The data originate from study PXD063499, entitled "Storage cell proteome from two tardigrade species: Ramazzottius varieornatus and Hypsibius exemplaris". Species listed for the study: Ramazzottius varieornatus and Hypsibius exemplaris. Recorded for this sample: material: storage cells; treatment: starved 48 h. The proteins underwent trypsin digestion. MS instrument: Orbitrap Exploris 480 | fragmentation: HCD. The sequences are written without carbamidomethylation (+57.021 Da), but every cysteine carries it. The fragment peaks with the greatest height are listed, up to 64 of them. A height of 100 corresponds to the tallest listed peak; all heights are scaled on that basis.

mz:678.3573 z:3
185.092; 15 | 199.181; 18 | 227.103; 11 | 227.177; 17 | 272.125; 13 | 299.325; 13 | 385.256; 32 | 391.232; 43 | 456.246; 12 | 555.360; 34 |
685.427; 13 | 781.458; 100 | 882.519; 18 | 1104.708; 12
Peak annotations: y3 +PIR (385.256); y5 +GI (555.360); y7 +PE (781.458); y7^2 (391.232); y8 +T (882.519); b2 +LL (227.177); b4 +ND (456.246); a2 (199.181); int PE (227.103); int DVG (272.125)
Putative peptide: LLNDVGYSTSTTPEGIPIR
Probability: 90%
PTMs: none
Elemental formula: C89H145N23O31
Precursor error: +1.2 ppm
Intensity explained: 85%
Cleavages seen: 6 of 18
From protein: Uncharacterized protein (RvY_06137-1, A0A1D1V3W7)
Location: 1721-1739
Taxon: Ramazzottius varieornatus
Precursor neutral mass: 2032.050 Da
Order not shown by the fragments: N3-D4, V5-T11, P13-E14, G15-I16, P17-R19